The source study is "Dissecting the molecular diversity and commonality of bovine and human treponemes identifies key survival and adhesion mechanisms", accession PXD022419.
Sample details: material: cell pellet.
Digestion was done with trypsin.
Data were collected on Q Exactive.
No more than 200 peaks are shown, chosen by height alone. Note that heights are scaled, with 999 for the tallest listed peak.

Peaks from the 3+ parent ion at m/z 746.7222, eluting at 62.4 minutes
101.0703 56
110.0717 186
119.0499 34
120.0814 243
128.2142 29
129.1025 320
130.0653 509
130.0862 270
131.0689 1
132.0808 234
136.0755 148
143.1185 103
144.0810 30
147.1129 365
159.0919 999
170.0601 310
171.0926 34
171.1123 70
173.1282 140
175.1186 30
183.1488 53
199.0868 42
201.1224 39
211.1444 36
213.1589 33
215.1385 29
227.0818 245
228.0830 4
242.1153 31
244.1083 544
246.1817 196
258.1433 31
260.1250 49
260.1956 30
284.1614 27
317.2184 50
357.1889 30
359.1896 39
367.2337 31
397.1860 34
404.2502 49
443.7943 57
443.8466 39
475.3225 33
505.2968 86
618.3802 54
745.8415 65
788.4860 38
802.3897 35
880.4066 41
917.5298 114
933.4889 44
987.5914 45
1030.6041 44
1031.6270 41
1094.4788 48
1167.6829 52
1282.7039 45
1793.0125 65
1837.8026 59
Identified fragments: 147.1129 [y1 +K], 246.1817 [y2 +V], 317.2184 [y3 +A], 404.2502 [y4 +S], 505.2968 [y5 +T], 618.3802 [y6 +I], 788.4860 [y8 +GI], 917.5298 [y9 +E], 1030.6041 [y10 +L], 1167.6829 [y11 +H], 244.1083 [b2 +WG], 357.1889 [b3 +I], 129.1025 [y1-H2O], 130.0862 [y1-NH3], 143.1185 [internal GI-CO], 171.1123 [internal GI], 215.1385 [internal IT], 242.1153 [internal TSA-H2O], 258.1433 [internal SAV], 260.1250 [internal TSA], 359.1896 [internal TSAV], 101.0703 [imm(Q)], 110.0717 [imm(H)], 159.0919 [imm(W)]
Call: WGIGVDSNQNHLEGIITSAVK (confident, 99%)
Elemental formula: C98H156N28O32; Explained intensity: 56%; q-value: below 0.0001; Protein match: BMP family ABC transporter substrate-binding protein (FUT82_12460, A0AAE6M7N3); Residues the ladder does not order: W1-G2, G4-N10, G14-I15